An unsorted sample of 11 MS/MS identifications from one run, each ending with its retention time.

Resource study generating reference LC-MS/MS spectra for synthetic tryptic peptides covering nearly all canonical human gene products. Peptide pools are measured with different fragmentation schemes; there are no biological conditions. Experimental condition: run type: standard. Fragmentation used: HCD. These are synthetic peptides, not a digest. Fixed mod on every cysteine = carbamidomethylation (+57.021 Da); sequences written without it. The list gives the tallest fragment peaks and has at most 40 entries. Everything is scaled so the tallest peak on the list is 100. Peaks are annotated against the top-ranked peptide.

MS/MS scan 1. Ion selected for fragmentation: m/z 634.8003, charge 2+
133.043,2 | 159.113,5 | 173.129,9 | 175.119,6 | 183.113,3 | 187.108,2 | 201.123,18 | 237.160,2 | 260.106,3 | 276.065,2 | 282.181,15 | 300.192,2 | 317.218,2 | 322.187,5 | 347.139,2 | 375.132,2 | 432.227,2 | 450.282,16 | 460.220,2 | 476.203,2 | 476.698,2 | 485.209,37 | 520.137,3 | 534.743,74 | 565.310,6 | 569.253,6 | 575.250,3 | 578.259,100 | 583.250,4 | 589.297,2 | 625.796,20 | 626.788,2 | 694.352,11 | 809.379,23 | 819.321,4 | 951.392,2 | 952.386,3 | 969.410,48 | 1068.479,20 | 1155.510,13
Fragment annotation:
175.119	y1 +R
322.187	y2 +F
450.282	y3 +K
565.310	y4 +D
694.352	y5 +E
809.379	y6 +D
969.410	y7 +C
485.209	y7^2
1068.479	y8 +V
534.743	y8^2
1155.510	y9 +S
578.259	y9^2
201.123	b2 +IS
300.192	b3 +V
460.220	b4 +C
575.250	b5 +D
819.321	b7 +ED
951.392	y7-H2O
952.386	y7-NH3
476.203	y7-H2O^2
476.698	y7-NH3^2
569.253	y9-H2O^2
183.113	b2-H2O
282.181	b3-H2O
173.129	a2
432.227	a4
625.796	precursor-H2O^2
159.113	internal SV-CO
187.108	internal SV
260.106	internal VC
276.065	internal CD
347.139	internal SVC
375.132	internal VCD
520.137	internal CDED
133.043	Imm-C(cam)
Peptide: ISVCDEDKFR
ID confidence: 99%
Retention time: 24.7 min

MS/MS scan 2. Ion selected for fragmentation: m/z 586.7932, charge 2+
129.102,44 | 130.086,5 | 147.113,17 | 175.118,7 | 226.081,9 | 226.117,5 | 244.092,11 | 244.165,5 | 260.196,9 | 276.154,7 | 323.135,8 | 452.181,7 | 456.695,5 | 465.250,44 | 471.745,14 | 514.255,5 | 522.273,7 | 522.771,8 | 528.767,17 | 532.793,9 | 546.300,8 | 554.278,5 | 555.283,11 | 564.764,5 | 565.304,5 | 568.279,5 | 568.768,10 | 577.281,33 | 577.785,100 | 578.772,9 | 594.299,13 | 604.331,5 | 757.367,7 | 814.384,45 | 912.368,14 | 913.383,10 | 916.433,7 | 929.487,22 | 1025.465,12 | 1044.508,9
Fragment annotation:
147.113	y1 +K
276.154	y2 +E
604.331	y5 +KAE
929.487	y8 +PEV
465.250	y8^2
522.273	y9^2 +N
244.092	b2 +EN
129.102	y1-H2O
130.086	y1-NH3
226.081	b2-H2O
323.135	b3-H2O
452.181	b4-H2O
577.785	precursor-H2O^2
522.771	y9^2 iso1
Peptide: ENPEVKAEEK
ID confidence: 99%
Retention time: 15.3 min

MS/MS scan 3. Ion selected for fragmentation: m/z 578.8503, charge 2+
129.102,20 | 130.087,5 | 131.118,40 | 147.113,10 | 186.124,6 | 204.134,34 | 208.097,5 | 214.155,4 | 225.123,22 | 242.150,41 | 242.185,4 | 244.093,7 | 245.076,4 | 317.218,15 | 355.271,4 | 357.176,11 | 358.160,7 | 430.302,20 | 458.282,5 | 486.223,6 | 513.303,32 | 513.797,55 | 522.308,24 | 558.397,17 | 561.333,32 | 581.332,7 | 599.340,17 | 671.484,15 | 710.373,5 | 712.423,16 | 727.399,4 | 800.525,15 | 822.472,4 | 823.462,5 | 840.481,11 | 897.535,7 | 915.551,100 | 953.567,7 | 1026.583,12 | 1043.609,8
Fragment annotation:
147.113	y1 +K
204.134	y2 +G
317.218	y3 +L
430.302	y4 +L
558.397	y5 +K
671.484	y6 +L
800.525	y7 +E
915.551	y8 +D
458.282	y8^2
1043.609	y9 +Q
522.308	y9^2
242.150	b2 +LQ
357.176	b3 +D
486.223	b4 +E
727.399	b6 +LK
840.481	b7 +L
953.567	b8 +L
129.102	y1-H2O
130.087	y1-NH3
186.124	y2-H2O
897.535	y8-H2O
1026.583	y9-NH3
513.303	y9-H2O^2
513.797	y9-NH3^2
225.123	b2-NH3
710.373	b6-NH3
822.472	b7-H2O
823.462	b7-NH3
214.155	a2
242.185	internal LK
244.093	internal QD
245.076	internal DE
355.271	internal LKL
358.160	internal DEL
Peptide: LQDELKLLGK
ID confidence: 99%
Retention time: 35.6 min

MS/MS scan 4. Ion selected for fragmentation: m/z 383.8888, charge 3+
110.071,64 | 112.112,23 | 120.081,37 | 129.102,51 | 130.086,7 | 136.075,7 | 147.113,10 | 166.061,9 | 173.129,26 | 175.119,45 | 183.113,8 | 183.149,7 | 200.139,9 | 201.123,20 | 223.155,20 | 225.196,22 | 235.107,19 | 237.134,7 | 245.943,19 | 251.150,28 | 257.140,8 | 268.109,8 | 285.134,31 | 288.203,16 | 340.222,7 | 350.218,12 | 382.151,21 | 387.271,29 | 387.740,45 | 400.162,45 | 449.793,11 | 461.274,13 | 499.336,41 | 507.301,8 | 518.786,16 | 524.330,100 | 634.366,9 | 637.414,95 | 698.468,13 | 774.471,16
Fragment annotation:
175.119	y1 +R
288.203	y2 +L
387.271	y3 +V
524.330	y4 +H
637.414	y5 +L
774.471	y6 +H
387.740	y6^2
461.274	y7^2 +F
518.786	y8^2 +D
507.301	y4-NH3
201.123	a2
223.155	internal HL-CO
237.134	internal HV
251.150	internal HL
257.140	internal FH-CO
285.134	internal FH
350.218	internal LHV
400.162	internal DFH
110.071	Imm-H
120.081	Imm-F
Peptide: IDFHLHVLR
ID confidence: 99%
Retention time: 36.7 min

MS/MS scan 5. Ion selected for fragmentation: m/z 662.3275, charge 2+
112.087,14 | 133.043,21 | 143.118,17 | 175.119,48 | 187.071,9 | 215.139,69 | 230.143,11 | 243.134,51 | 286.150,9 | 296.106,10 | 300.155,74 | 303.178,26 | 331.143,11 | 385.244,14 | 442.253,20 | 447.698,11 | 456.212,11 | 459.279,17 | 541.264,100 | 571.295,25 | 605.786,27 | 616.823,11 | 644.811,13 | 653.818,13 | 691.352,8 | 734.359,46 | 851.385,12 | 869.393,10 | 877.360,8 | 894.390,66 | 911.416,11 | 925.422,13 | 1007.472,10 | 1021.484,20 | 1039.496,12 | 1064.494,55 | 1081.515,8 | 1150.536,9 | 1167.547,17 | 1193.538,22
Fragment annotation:
175.119	y1 +R
303.178	y2 +Q
459.279	y3 +R
911.416	y6 +CYE
456.212	y6^2
1081.515	y8 +GL
541.264	y8^2
605.786	y9^2 +E
243.134	b2 +LE
300.155	b3 +G
1021.484	b8
286.150	y2-NH3
442.253	y3-NH3
571.295	y4-NH3
734.359	y5-NH3
894.390	y6-NH3
447.698	y6-NH3^2
1007.472	y7-NH3
1064.494	y8-NH3
1193.538	y9-NH3
215.139	a2
653.818	precursor-NH3^2
187.071	internal EG
331.143	internal GLC
112.087	Imm-R-NH3
133.043	Imm-C(cam)
Peptide: LEGLCYERQR
ID confidence: 99%
Retention time: 23.3 min

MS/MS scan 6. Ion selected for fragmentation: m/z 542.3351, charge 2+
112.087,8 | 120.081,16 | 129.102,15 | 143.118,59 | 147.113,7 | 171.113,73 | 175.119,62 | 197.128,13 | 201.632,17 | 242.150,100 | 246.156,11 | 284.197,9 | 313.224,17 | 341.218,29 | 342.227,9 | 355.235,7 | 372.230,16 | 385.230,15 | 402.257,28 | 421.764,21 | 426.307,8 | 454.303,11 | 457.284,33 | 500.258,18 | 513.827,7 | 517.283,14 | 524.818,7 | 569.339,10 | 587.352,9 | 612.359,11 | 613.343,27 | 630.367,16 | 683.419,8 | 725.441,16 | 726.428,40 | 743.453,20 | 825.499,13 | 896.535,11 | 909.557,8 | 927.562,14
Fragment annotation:
175.119	y1 +R
402.257	y3 +AR
517.283	y4 +D
630.367	y5 +I
743.453	y6 +L
372.230	y6^2
421.764	y7^2 +V
457.284	y8^2 +A
513.827	y9^2 +L
171.113	b2 +GL
242.150	b3 +A
341.218	b4 +V
454.303	b5 +L
909.557	b9
385.230	y3-NH3
500.258	y4-NH3
612.359	y5-H2O
613.343	y5-NH3
725.441	y6-H2O
726.428	y6-NH3
825.499	y7-NH3
896.535	y8-NH3
143.118	a2
313.224	a4
426.307	a5
284.197	internal LAV
112.087	Imm-R-NH3
Peptide: GLAVLIDARR
ID confidence: 99%
Retention time: 34.6 min

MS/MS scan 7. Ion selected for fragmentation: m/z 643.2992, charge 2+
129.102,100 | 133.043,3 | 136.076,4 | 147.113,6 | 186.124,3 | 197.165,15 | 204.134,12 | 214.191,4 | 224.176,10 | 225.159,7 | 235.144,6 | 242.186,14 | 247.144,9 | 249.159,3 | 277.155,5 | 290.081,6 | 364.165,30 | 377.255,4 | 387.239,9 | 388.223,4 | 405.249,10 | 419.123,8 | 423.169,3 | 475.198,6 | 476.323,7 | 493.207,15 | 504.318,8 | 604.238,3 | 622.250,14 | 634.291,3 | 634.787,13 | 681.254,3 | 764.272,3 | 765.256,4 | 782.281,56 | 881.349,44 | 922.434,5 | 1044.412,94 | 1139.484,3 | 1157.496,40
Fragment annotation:
147.113	y1 +K
204.134	y2 +G
364.165	y3 +C
493.207	y4 +E
622.250	y5 +E
782.281	y6 +C
881.349	y7 +V
1044.412	y8 +Y
1157.496	y9 +L
242.186	b2 +KL
405.249	b3 +Y
504.318	b4 +V
922.434	b7 +CEE
1139.484	b9 +CG
129.102	y1-H2O
186.124	y2-H2O
475.198	y4-H2O
604.238	y5-H2O
764.272	y6-H2O
765.256	y6-NH3
224.176	b2-H2O
225.159	b2-NH3
387.239	b3-H2O
388.223	b3-NH3
214.191	a2
377.255	a3
476.323	a4
634.291	precursor-H2O^2
634.787	precursor-NH3^2
249.159	internal LY-CO
277.155	internal LY
290.081	internal CE
419.123	internal CEE
423.169	internal YVC
133.043	Imm-C(cam)
136.076	Imm-Y
Peptide: KLYVCEECGK
ID confidence: 99%
Retention time: 18.9 min

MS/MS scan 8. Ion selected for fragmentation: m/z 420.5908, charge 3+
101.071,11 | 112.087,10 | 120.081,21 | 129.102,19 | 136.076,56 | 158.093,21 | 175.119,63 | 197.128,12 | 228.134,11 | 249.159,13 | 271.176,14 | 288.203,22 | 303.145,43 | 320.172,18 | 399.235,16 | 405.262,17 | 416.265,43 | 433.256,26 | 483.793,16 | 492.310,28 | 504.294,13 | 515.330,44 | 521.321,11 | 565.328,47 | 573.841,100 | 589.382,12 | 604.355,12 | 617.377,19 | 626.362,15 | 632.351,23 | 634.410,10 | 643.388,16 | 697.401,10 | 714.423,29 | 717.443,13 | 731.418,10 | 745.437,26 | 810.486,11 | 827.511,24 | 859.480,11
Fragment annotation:
175.119	y1 +R
288.203	y2 +I
416.265	y3 +Q
515.330	y4 +V
643.388	y5 +Q
714.423	y6 +A
827.511	y7 +I
492.310	y8^2 +R
573.841	y9^2 +Y
433.256	b3 +IYR
617.377	b5 +IA
745.437	b6 +Q
158.093	y1-NH3
271.176	y2-NH3
399.235	y3-NH3
626.362	y5-NH3
697.401	y6-NH3
810.486	y7-NH3
483.793	y8-NH3^2
565.328	y9-NH3^2
249.159	a2
405.262	a3
589.382	a5
717.443	a6
228.134	internal QV
320.172	internal YR
504.294	internal YRIA
101.071	Imm-Q
112.087	Imm-R-NH3
136.076	Imm-Y
Peptide: IYRIAQVQIR
ID confidence: 99%
Retention time: 31.3 min

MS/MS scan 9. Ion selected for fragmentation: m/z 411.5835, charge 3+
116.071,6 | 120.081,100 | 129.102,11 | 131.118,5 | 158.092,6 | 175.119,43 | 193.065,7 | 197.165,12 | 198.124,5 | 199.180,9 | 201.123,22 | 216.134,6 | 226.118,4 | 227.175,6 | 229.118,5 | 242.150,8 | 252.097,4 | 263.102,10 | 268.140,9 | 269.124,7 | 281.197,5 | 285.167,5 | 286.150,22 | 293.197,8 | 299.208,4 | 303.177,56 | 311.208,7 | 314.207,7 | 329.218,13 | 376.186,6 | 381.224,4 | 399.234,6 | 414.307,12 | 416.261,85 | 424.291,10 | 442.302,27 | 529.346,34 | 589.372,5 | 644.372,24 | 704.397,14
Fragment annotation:
175.119	y1 +R
303.177	y2 +Q
416.261	y3 +L
529.346	y4 +L
644.372	y5 +D
216.134	b2 +KS
329.218	b3 +L
442.302	b4 +L
589.372	b5 +F
704.397	b6 +D
158.092	y1-NH3
285.167	y2-H2O
286.150	y2-NH3
399.234	y3-NH3
198.124	b2-H2O
311.208	b3-H2O
424.291	b4-H2O
414.307	a4
199.180	internal LL-CO
201.123	internal SL
227.175	internal LL
229.118	internal DL
242.150	internal LQ
263.102	internal FD
314.207	internal SLL
376.186	internal LFD
120.081	Imm-F
Peptide: KSLLFDLLQR
ID confidence: 99%
Retention time: 49.6 min

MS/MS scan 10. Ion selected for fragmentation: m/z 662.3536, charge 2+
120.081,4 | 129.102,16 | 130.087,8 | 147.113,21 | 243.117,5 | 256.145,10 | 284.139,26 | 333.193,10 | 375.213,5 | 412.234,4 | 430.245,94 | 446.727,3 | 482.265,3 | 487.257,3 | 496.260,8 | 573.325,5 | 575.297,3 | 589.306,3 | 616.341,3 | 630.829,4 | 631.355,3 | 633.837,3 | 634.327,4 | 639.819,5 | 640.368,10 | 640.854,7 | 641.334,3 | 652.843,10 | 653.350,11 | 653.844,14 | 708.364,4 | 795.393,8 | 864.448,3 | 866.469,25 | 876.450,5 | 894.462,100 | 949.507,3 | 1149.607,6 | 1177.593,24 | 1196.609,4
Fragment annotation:
147.113	y1 +K
333.193	y2 +W
430.245	y3 +P
616.341	y5 +SV
375.213	b3 +FAR
708.364	b5 +WF
795.393	b6 +S
894.462	b7 +V
496.260	b8^2 +P
1177.593	b9 +W
589.306	b9^2
129.102	y1-H2O
130.087	y1-NH3
412.234	y3-H2O
876.450	b7-H2O
487.257	b8-H2O^2
866.469	a7
1149.607	a9
653.350	precursor-H2O^2
653.844	precursor-NH3^2
256.145	internal PW-CO
284.139	internal PW
120.081	Imm-F
Peptide: FARWFSVPWK
ID confidence: 99%
Retention time: 46.1 min

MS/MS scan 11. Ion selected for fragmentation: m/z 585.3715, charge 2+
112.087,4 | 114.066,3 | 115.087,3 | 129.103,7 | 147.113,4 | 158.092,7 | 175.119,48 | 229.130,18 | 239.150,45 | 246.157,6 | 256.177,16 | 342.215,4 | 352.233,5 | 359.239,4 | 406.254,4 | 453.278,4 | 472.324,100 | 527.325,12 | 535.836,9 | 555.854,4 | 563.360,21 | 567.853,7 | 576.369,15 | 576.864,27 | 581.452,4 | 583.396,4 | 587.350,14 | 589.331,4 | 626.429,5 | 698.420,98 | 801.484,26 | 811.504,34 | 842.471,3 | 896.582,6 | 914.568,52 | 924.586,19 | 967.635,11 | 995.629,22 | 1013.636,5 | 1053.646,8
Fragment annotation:
175.119	y1 +R
246.157	y2 +A
359.239	y3 +I
472.324	y4 +L
587.350	y5 +D
801.484	y7 +TL
914.568	y8 +L
535.836	y9^2 +R
256.177	b2 +VR
583.396	b5 +LTL
698.420	b6 +D
811.504	b7 +L
406.254	b7^2
924.586	b8 +I
995.629	b9 +A
158.092	y1-NH3
229.130	y2-NH3
342.215	y3-NH3
1053.646	y9-NH3
527.325	y9-NH3^2
239.150	b2-NH3
352.233	b3-NH3
453.278	b4-NH3
967.635	a9
576.369	precursor-H2O^2
576.864	precursor-NH3^2
112.087	Imm-R-NH3
Peptide: VRLTLDLIAR
ID confidence: 99%
Retention time: 42.2 min